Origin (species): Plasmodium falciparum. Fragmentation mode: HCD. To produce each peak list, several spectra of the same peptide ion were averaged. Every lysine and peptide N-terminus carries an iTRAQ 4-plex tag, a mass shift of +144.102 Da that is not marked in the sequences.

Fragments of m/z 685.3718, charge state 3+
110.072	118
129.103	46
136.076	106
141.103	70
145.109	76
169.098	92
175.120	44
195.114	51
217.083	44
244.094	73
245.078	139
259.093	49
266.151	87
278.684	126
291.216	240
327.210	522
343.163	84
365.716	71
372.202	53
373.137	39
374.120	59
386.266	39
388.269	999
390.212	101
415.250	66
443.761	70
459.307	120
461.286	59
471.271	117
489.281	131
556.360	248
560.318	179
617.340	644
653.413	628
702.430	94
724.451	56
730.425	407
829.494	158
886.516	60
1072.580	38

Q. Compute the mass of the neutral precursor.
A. 2053.094 Da. Working: subtract the proton mass 1.00728 from the m/z, then multiply by 3.

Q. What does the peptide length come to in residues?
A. Residues: 19.

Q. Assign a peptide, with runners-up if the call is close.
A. SASVAGIVGADEEAPPAPK (very high, 99%)

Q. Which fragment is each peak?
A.
141.10	int. AP-CO
145.11	whole tag
169.10	int. AP
195.11	int. PP
217.08	int. DE-CO
244.09	int. GAD
245.08	int. DE
259.09	int. EE
266.15	int. APP
278.68	y4(2+)
291.22	y1
327.21	y5(2+)
343.16	int. VGAD
372.20	b3-H2O
373.14	int. GADE
374.12	int. DEE
388.27	y2
390.21	b3
459.31	y3
461.29	a4
471.27	b4-H2O
489.28	b4
556.36	y4
560.32	b5
617.34	b6
653.41	y5
702.43	a7
724.45	y6
730.43	b7
829.49	b8
886.52	b9
1072.58	b11